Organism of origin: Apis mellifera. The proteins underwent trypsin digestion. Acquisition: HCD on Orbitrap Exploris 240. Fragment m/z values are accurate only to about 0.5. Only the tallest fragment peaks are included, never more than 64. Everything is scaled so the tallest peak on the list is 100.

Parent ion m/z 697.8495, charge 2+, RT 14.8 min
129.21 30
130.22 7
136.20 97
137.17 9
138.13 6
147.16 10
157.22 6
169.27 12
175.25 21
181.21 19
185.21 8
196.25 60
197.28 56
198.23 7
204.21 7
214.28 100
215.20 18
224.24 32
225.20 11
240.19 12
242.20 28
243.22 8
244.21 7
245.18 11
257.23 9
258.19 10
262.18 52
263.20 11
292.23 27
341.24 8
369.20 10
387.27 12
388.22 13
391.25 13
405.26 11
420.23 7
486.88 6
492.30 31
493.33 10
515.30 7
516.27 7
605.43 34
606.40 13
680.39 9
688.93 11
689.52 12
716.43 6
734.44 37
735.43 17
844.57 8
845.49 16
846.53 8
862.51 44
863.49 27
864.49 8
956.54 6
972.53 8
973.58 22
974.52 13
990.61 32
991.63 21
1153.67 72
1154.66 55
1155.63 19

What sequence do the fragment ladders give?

With a charge of 2+, the precursor at m/z 697.8495 amounts to 1393.684 Da as a neutral molecule.

y series, read from the C-terminus, starting from water plus a proton (19.018):
y1 175.25: +156.23 = R
y2 262.18: +86.93 = S
y3 391.25: +129.07 = E
y4 492.30: +101.05 = T
y5 605.43: +113.13 = L/I
y6 734.44: +129.01 = E
y7 862.51: +128.07 = K/Q
y8 990.61: +128.10 = K/Q
y9 1153.67: +163.06 = Y
From the last y ion up to MH+: 241.02 = perhaps K/Q + L/I (order unknown)

b ions, from the N-terminus, starting at a proton (1.007):
b2 242.20: +241.19 = perhaps K/Q + L/I (order unknown)
b3 405.26: +163.06 = Y

Combined: (241.19 Da)Y(K/Q)(K/Q)ELTESR. These steps give only the mass of each gap. I and L are not distinguished.

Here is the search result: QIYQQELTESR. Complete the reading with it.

241.19: QI, 241.143 by calculation
The peptide's calculated mass is 1393.684 Da.

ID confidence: 99%
Labelled peaks:
- y1, 175.25
- y2, 262.18
- y3, 391.25
- y4, 492.30
- y5, 605.43
- y6, 734.44
- y7, 862.51
- y8, 990.61
- y9, 1153.67
- b2, 242.20
- b3, 405.26
- y1-H2O, 157.22
- y2-NH3, 245.18
- y6-H2O, 716.43
- y7-H2O, 844.57
- y7-NH3, 845.49
- y8-H2O, 972.53
- y8-NH3, 973.58
- y8-H2O²⁺, 486.88
- b2-H2O, 224.24
- b3-H2O, 387.27
- b3-NH3, 388.22
- b4-H2O, 515.30
- b4-NH3, 516.27
- a2, 214.28
- parent-H2O²⁺, 688.93
- immonium Y, 136.20
- y4 isotope, 493.33
- y5 isotope, 606.40
- y6 isotope, 735.43
- y7-NH3 isotope, 846.53
- y7 isotope, 863.49
- y8-NH3 isotope, 974.52
- y8 isotope, 991.63
- y9 isotope, 1154.66